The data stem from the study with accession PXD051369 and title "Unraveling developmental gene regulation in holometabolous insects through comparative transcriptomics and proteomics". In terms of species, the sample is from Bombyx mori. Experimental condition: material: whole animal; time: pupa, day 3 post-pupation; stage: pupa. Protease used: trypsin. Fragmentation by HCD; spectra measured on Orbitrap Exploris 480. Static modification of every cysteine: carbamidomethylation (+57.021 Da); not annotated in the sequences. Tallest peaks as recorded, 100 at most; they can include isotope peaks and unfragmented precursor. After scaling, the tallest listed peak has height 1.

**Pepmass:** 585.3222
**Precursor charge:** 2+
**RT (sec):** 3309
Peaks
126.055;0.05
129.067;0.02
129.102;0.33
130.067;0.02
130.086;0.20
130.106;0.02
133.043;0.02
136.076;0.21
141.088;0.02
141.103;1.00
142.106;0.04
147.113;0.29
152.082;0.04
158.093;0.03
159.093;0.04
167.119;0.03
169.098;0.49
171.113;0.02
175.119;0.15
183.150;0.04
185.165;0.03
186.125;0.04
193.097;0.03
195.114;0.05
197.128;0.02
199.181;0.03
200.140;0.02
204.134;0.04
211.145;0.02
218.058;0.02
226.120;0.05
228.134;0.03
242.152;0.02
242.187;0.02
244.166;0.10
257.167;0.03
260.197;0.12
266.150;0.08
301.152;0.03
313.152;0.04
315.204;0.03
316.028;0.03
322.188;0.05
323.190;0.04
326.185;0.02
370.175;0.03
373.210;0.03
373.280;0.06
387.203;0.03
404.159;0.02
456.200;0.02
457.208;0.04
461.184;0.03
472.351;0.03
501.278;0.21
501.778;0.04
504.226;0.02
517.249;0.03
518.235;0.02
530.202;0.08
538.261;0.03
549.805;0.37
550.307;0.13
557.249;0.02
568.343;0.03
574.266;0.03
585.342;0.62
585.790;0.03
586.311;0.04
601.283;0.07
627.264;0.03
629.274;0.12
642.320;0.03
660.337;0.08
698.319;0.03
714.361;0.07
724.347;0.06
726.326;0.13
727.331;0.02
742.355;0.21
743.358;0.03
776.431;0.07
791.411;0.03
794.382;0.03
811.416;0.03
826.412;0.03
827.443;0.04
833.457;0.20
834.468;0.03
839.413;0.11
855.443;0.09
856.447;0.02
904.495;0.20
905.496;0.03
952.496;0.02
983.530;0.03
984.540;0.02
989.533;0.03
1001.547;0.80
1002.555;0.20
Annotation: y1 +K = 147.113, y2 +L = 260.197, y3 +L = 373.280, y4 +V = 472.351, y7 +SGC = 776.431, y8 +G = 833.457, y9 +A = 904.495, y10 +P = 1001.547, y10²⁺ = 501.278, y11²⁺ +P = 549.805, b2 +AP = 169.098, b3 +P = 266.150, b7 = 538.261, y1-H2O = 129.102, y1-NH3 = 130.086, y2-H2O = 242.187, y10-H2O = 983.530, a2 = 141.103, internal AG = 129.067, internal PP-CO = 167.119, internal PP = 195.114, internal GC = 218.058, internal PAG = 226.120, internal PAGS = 313.152, internal PAGSG = 370.175, internal SGCV = 404.159, internal PAGSGC = 530.202, imm(C(cam)) = 133.043, y1-H2O isotope = 130.106, a2 isotope = 142.106, y10²⁺ isotope = 501.778, y11²⁺ isotope = 550.307, y8 isotope = 834.468, y9 isotope = 905.496, y10-H2O isotope = 984.540, y10 isotope = 1002.555
Likeliest peptide: APPAGSGCVLLK [99%]
Modified residues: only the fixed ones; Theoretical neutral mass: 1168.6274 Da; Share of listed intensity explained: 60%; Cleavages seen: 10 of 11; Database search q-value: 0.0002; Source protein: Spondin-1 (A0A8R2ALG5); Location: 129-140; Species: Bombyx mori; Stretches of unproven order: S6-G7